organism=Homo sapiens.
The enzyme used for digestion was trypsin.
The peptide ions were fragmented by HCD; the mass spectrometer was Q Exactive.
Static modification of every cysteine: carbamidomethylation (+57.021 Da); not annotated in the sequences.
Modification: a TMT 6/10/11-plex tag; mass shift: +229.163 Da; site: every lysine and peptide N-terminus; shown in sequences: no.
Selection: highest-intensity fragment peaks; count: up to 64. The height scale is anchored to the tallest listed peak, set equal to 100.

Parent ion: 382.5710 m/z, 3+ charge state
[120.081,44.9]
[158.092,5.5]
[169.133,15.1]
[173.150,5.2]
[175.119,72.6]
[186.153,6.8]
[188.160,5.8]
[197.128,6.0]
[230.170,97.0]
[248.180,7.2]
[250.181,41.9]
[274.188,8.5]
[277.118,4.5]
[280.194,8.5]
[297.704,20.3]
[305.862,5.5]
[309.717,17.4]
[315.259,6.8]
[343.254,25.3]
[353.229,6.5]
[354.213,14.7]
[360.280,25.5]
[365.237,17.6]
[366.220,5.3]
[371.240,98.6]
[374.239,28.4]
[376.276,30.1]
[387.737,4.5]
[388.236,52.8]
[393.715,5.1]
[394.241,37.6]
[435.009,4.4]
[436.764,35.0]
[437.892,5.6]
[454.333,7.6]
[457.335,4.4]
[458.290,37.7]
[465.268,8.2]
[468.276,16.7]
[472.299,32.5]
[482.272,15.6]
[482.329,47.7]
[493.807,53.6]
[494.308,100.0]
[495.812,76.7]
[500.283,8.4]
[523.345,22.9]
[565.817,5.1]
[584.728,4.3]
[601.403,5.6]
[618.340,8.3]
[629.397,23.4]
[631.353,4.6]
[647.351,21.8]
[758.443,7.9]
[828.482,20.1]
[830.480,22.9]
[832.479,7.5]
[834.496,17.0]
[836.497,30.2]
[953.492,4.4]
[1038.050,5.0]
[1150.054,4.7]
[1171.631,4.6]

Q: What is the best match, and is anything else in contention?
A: {"LRFEPVR": "99%"}

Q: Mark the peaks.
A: 175.12 y(1) | 274.19 y(2) | 371.24 y(3) | 500.28 y(4) | 647.35 y(5) | 343.25 b(1) | 250.18 b(2)++ | 388.24 b(4)++ | 436.76 b(5)++ | 158.09 y(1)-NH3 | 353.23 y(3)-H2O | 354.21 y(3)-NH3 | 482.27 y(4)-H2O | 393.72 y(6)-NH3++ | 482.33 b(2)-NH3 | 629.40 b(3)-NH3 | 758.44 b(4)-NH3 | 315.26 a(1) | 120.08 imm F | 230.17 tag ion

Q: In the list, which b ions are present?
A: b1, b2, b4 and b5.

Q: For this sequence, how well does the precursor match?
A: From the calculated m/z, 382.5713, an error of -0.7 ppm follows.